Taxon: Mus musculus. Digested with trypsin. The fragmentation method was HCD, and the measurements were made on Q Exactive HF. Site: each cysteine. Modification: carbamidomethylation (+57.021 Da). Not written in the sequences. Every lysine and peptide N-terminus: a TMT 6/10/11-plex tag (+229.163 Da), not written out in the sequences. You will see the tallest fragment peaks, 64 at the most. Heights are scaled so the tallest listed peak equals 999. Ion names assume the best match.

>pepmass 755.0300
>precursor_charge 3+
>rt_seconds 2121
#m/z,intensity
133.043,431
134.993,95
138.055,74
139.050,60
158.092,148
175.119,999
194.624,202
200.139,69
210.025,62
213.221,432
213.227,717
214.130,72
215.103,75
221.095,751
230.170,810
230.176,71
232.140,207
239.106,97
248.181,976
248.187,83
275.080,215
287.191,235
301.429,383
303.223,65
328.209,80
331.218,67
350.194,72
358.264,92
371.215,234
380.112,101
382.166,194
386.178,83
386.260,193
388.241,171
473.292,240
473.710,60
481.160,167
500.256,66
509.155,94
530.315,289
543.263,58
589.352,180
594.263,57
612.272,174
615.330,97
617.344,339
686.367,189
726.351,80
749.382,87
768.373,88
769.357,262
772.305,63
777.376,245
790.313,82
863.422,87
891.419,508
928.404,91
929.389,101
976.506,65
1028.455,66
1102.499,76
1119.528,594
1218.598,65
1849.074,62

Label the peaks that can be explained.
133.043 is C(cam) immonium | 158.092 is y1-NH3 | 175.119 is y1 | 194.624 is y3(2+) | 214.130 is int GR | 215.103 is int DV | 230.170 is whole tag | 275.080 is int CN | 287.191 is b1 | 331.218 is y2 | 358.264 is a2 | 371.215 is y3-NH3 | 386.178 is int GDGR | 386.260 is b2 | 388.241 is y3 | 473.292 is b3 | 473.710 is y8(2+) | 530.315 is b4 | 543.263 is y5-NH3 | 589.352 is a5 | 612.272 is int PEGDGR | 617.344 is b5 | 749.382 is a6 | 768.373 is y7-H2O | 769.357 is y7-NH3 | 777.376 is b6 | 863.422 is a7 | 891.419 is b7 | 928.404 is y8-H2O | 929.389 is y8-NH3 | 1028.455 is y9-NH3 | 1102.499 is b9-NH3 | 1119.528 is b9 | 1218.598 is b10

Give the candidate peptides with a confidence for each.
GVSGSCNIDVVCPEGDGRR
P(correct): 0.99